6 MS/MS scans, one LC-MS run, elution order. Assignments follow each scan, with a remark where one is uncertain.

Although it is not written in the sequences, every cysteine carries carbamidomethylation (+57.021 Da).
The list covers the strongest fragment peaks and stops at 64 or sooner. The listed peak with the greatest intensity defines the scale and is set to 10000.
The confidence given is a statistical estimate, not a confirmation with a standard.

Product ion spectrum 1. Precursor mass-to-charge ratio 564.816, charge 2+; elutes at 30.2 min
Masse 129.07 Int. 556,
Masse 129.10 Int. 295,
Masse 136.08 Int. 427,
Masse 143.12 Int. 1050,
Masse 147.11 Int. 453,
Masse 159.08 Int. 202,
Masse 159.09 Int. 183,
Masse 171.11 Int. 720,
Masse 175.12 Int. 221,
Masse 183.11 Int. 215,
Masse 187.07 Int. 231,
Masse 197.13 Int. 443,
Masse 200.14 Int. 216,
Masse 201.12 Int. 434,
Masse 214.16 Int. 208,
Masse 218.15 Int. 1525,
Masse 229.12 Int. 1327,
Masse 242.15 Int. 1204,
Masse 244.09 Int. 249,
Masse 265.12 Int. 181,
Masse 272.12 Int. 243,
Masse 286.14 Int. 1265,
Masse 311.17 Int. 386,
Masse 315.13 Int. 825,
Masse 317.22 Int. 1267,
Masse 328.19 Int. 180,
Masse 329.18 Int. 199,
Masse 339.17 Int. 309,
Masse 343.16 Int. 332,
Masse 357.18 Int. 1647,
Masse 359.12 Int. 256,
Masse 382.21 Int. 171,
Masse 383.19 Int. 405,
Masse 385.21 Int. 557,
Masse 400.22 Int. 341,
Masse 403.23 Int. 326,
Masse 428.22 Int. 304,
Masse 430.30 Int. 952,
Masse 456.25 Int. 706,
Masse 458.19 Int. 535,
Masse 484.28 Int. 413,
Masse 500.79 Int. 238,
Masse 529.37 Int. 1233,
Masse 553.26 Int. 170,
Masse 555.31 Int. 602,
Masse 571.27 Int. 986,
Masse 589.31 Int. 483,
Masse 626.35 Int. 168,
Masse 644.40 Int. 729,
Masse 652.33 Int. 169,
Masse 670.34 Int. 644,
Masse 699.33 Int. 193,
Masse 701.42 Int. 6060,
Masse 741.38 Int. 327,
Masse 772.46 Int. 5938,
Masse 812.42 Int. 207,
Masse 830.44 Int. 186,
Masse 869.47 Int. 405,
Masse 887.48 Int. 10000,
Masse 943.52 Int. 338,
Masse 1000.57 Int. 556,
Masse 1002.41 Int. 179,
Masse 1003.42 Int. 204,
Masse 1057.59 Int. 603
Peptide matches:
1. AGLDAGDVLVAK: almost certain
Molecular formula: C49H85N13O17; Matched intensity: 81%; From protein: DNA-directed RNA polymerase subunit beta (rpoB, A0A0D8FWV3); Stretches of unproven order: none
Peak annotations: 887.48 [y(9)], 701.42 [y(7)], 772.46 [y(8)], 357.18 [b(4)], 218.15 [y(2)], 229.12 [LD internal], 317.22 [y(3)], 286.14 [GLD internal], 529.37 [y(5)], 242.15 [b(3)], 143.12 [GL-CO internal], 430.30 [y(4)], 644.40 [y(6)], 171.11 [GL internal], 1057.59 [y(11)], 385.21 [GDVL internal], 129.07 [b(2)], 1000.57 [y(10)], 147.11 [y(1)], 201.12 [y(2)-NH3], 869.47 [y(9)-H2O], 400.22 [a(5)], 343.16 [AGDV internal], 339.17 [b(4)-H2O], 428.22 [b(5)], 129.10 [y(1)-H2O], 359.12 [DAGD internal], 244.09 [DAG internal], 272.12 [GDV internal], 500.79 [y(10)++], 187.07 [DA internal], 200.14 [y(2)-H2O], 214.16 [a(3)], 812.42 [b(9)], 159.08 [DA-CO internal], 329.18 [a(4)], 699.33 [b(8)], 328.19 [DVL internal]

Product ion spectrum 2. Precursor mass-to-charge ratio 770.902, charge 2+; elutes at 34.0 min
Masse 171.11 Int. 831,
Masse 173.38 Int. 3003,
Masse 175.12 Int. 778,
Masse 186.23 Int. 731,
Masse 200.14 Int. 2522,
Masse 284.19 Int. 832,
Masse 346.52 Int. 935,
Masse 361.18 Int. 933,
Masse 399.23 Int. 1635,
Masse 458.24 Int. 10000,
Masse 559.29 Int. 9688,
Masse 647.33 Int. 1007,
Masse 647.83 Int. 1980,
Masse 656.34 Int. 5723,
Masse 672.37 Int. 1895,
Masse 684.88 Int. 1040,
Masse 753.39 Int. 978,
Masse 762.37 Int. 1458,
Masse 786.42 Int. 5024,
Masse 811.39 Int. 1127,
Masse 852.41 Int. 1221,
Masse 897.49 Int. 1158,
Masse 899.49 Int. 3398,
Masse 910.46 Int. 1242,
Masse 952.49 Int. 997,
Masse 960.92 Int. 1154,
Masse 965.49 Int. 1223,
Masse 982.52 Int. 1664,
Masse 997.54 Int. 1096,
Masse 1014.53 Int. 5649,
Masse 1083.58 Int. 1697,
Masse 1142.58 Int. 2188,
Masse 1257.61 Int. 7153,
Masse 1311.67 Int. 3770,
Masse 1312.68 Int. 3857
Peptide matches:
1. GLIDQDLNITPEGR: almost certain
Molecular formula: C65H109N19O24; Matched intensity: 62%; From protein: Uncharacterized protein (FEAC_23570, A0A0D8FRH0); Stretches of unproven order: G1-L2, E12-G13
Peak annotations: 458.24 [y(4)], 559.29 [y(5)], 1257.61 [y(11)], 1014.53 [y(9)], 786.42 [y(7)], 899.49 [y(8)], 1142.58 [y(10)], 672.37 [y(6)], 1083.58 [b(10)], 982.52 [b(9)], 399.23 [b(4)], 965.49 [b(9)-NH3], 852.41 [b(8)-NH3], 361.18 [y(3)], 284.19 [b(3)], 171.11 [b(2)], 175.12 [y(1)]

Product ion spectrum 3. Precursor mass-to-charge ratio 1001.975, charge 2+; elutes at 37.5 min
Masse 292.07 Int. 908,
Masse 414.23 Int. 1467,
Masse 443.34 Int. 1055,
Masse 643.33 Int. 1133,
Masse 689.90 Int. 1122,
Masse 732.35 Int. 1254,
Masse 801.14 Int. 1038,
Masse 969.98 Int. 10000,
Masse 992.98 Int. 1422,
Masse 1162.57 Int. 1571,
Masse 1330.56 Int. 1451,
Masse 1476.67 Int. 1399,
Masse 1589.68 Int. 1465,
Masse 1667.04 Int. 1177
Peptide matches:
1. KLGDLFTSFM[Oxidation]DEEAIDR: about even
Peak annotations: 969.98 [prec-CH4SO++], 414.23 [b(4)], 1589.68 [y(13)], 992.98 [prec-H2O++], 732.35 [y(6)]

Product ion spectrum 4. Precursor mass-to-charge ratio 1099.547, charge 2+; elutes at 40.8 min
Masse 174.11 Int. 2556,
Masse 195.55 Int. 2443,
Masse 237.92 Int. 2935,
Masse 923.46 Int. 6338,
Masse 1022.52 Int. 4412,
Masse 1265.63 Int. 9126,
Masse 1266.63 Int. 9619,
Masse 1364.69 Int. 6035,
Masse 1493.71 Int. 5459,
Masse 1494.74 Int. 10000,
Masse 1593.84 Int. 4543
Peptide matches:
1. IYSNQVEVGWVSSGGYSPLR: highly likely
Molecular formula: C99H148N26O31; Matched intensity: 56%; From protein: aminomethyltransferase (gcvT, A0A0D8FXL8); Stretches of unproven order: I1-E7, G9-W10, S12-R20
Peak annotations: 1266.63 [y(12) isotope], 1265.63 [y(12)], 923.46 [y(9)], 1364.69 [y(13)], 1022.52 [y(10)]

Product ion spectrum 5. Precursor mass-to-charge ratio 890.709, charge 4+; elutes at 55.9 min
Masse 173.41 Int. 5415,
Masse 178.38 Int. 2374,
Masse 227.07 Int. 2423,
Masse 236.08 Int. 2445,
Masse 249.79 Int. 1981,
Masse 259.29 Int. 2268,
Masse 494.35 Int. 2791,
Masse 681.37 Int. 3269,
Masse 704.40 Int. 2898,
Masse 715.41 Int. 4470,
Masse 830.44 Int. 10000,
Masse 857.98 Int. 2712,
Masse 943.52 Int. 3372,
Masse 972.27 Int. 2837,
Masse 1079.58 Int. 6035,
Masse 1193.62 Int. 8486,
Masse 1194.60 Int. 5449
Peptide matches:
1. HLPGIWFLDPALVTTAMSESSISYLDGEAGILR: about even
Peak annotations: 830.44 [y(8)], 1193.62 [y(11)], 1079.58 [b(9)], 715.41 [y(7)], 943.52 [y(9)], 704.40 [b(6)], 857.98 [b(16)-H2O++]

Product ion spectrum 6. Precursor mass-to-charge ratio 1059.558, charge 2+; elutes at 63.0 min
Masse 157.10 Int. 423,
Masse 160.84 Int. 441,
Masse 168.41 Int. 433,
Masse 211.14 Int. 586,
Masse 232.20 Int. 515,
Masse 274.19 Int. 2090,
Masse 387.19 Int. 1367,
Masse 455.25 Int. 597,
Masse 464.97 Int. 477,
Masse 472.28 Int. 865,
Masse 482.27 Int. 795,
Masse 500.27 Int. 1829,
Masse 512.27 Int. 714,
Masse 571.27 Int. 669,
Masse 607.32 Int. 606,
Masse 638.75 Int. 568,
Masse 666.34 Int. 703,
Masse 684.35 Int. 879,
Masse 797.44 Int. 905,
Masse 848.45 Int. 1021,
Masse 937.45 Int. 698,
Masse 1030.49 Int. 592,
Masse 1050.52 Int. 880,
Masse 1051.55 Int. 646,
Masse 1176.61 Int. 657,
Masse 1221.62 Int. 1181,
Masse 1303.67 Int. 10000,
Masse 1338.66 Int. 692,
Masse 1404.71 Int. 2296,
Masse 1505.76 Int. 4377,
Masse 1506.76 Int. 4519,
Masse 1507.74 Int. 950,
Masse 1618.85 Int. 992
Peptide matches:
1. GITDLITTPGVINTDFADVR: highly likely
Molecular formula: C93H152N24O32; Matched intensity: 68%; From protein: Cell division protein FtsZ (ftsZ, A0A0D8FTN2); Stretches of unproven order: G1-D4, P9-V11, I12-D15, F16-D18, V19-R20
Peak annotations: 1303.67 [y(12)], 1506.76 [y(14) isotope], 1505.76 [y(14)], 1404.71 [y(13)], 274.19 [y(2)], 500.27 [b(5)], 387.19 [b(4)], 1618.85 [y(15)], 797.44 [b(8)-H2O], 1050.52 [y(9)], 482.27 [b(5)-H2O], 607.32 [y(5)]

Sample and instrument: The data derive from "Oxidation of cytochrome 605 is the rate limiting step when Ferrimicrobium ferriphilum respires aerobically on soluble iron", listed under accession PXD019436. The biological material was derived from Ferrimicrobium acidiphilum DSM 19497. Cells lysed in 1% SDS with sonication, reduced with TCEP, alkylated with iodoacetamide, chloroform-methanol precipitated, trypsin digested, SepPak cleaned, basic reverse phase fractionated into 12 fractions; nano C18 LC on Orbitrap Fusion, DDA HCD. Conditions of this sample: strain: DSM 19497; material: cells. Cleaved with trypsin. Run on Orbitrap Fusion, fragmented with HCD.